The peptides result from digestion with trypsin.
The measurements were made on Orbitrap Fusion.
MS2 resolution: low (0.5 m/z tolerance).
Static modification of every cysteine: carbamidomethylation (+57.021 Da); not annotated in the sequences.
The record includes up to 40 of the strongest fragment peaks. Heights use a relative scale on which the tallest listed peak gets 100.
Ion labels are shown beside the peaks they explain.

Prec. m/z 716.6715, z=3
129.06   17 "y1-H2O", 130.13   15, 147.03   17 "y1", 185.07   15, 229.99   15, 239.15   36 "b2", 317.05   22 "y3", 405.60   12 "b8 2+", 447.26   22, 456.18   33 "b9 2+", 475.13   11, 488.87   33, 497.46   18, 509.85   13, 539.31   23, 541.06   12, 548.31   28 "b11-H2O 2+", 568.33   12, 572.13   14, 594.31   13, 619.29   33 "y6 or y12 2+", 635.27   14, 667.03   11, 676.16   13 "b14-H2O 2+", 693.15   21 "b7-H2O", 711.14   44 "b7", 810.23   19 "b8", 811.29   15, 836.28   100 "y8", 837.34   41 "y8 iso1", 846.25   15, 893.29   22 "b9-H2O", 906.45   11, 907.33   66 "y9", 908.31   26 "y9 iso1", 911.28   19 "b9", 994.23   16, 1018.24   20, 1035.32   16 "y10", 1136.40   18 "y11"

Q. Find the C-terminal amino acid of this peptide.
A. Lysine, symbol K.

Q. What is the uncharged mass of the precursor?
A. Subtract 1.00728 from the m/z and multiply the result by 3: 2146.993 Da.

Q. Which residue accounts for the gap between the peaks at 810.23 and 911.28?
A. Subtraction gives 101.05, which matches the residue mass of threonine (T) (101.05).

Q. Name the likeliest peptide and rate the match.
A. HTPSSSNVTTTQAGCSSQGIK [high, 99%]

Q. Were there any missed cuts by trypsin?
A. No missed sites.